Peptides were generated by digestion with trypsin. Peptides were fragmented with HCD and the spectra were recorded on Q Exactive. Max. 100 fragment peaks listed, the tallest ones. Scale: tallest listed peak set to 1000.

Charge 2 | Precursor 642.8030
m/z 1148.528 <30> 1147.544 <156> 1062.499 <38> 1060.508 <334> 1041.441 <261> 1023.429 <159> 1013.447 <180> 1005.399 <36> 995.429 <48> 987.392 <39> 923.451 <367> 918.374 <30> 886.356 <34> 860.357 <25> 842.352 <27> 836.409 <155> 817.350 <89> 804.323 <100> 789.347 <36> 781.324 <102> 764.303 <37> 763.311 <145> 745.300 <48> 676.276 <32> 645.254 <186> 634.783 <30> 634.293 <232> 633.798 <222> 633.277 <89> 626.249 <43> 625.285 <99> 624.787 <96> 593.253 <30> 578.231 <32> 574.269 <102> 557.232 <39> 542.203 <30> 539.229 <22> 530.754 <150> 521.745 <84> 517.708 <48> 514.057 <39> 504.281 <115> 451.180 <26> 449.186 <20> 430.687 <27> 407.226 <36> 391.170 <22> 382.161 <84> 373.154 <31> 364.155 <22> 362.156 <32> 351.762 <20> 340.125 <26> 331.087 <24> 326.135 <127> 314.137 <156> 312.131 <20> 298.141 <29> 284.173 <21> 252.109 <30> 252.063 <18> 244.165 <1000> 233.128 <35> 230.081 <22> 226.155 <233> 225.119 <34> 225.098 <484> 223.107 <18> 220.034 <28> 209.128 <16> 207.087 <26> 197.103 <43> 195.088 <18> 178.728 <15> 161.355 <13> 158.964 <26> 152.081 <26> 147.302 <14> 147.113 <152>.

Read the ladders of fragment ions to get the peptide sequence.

In neutral form, the 2+ precursor at m/z 642.8030 has a mass of 1283.591 Da.

y series (read from the C-terminus; start 19.018, water plus a proton):
y1 147.113: +128.095 = K
y2 244.165: +97.052 = P
y3 407.226: +163.061 = Y
y4 504.281: +97.055 = P
y ion 836.409: +332.128 = a gap (residues unknown)
y ion 923.451: +87.042 = S
y ion 1060.508: +137.057 = H
y ion 1147.544: +87.036 = S
MH+ minus the last y ion: 137.05 = H

b series from the N-terminal end, starting value H+ (1.007):
b2 225.098: +224.091 = a gap that fits H + S (order open)
b3 362.156: +137.058 = H
b4 449.186: +87.030 = S
b6 593.253: +144.067 = a gap that fits G + S (order open)
b8 781.324: +188.071 = a gap that fits G + M, or S + T (order open)
b10 1041.441: +260.117 = a gap that fits L/I + M(+15.99), or P + Y (order open)
Subtracting water and the last b ion from MH+: 225.15 = a gap that fits K + P (order open)

Partial sequence: HSHS[gap 144.067][gap 188.071]PYPK.

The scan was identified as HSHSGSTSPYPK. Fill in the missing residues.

144.067: GS, 144.053 by calculation
188.071: TS, 188.080 by calculation
Calculated mass 1283.589 Da; observed 1283.591 Da.

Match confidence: 99%
Marked peaks:
147.113,y1
197.103,a2
207.087,b2-H2O
225.098,b2
226.155,y2-H2O
244.165,y2
312.131,int. SHS
362.156,b3
382.161,b8-H2O^2
391.170,b8^2
407.226,y3
430.687,b9-H2O^2
449.186,b4
504.281,y4
521.745,y10-H2O^2
530.754,y10^2
574.269,y11^2
593.253,b6
633.798,parent-H2O^2
634.293,parent-NH3^2
676.276,b7-H2O
763.311,b8-H2O
781.324,b8
836.409,y8
860.357,b9-H2O
923.451,y9
1013.447,a10
1023.429,b10-H2O
1041.441,b10
1060.508,y10
1147.544,y11